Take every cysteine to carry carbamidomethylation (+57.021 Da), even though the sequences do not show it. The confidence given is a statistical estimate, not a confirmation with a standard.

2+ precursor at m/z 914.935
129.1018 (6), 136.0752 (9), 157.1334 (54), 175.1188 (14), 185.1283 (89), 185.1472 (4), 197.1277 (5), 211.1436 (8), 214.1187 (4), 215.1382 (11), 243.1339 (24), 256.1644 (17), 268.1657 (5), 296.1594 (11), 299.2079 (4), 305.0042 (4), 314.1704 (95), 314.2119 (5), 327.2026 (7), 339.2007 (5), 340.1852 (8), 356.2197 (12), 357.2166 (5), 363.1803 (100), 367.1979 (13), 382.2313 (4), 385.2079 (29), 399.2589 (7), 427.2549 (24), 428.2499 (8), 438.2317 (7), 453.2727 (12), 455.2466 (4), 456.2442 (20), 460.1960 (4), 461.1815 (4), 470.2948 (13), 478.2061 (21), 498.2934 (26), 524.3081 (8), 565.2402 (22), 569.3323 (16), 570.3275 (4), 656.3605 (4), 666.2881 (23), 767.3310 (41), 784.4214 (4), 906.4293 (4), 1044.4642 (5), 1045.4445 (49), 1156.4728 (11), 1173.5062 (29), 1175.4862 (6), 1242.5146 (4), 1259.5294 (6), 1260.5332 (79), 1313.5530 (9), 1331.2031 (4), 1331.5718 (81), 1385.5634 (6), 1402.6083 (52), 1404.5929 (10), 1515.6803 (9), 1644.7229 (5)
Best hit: unidentified
Neutral mass: 1827.855 Da

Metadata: Digestion of the proteins employed trypsin. The instrument in this experiment was Q Exactive HF-X; ions were fragmented by HCD.